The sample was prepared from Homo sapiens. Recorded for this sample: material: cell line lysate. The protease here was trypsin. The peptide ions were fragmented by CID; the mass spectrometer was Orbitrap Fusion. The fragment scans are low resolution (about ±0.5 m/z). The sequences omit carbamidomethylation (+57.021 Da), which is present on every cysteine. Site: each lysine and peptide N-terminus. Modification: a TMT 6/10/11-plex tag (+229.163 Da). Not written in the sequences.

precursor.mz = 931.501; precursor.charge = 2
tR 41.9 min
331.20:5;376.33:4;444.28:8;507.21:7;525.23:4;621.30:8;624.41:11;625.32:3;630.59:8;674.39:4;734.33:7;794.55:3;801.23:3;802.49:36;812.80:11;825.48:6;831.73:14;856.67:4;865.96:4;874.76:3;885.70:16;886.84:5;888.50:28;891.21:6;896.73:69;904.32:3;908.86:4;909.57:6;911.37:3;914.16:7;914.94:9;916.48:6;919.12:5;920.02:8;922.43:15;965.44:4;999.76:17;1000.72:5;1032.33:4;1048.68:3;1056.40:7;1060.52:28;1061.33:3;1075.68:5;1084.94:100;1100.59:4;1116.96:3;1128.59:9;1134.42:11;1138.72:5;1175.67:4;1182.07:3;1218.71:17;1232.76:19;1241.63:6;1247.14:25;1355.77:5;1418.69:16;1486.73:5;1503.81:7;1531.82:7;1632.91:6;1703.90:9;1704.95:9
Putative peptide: TLWGDYYINMK [confident]
Share of listed intensity explained: 30%; Backbone bonds with an ion: 10 of 10; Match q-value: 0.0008; From protein: Elongation factor-like GTPase 1 (EFL1, Q7Z2Z2); Residues: 266-276; Taxon: Homo sapiens
Marked peaks:
  376.33 y1
  507.21 y2
  621.30 y3
  734.33 y4
  1060.52 y6
  1175.67 y7
  1232.76 y8
  1418.69 y9
  1531.82 y10
  331.20 b1
  444.28 b2
  630.59 b3
  802.49 b5
  965.44 b6
  1128.59 b7
  1241.63 b8
  1355.77 b9
  1486.73 b10
  1100.59 a7
  922.43 p-H2O²⁺
  1061.33 y6 M+1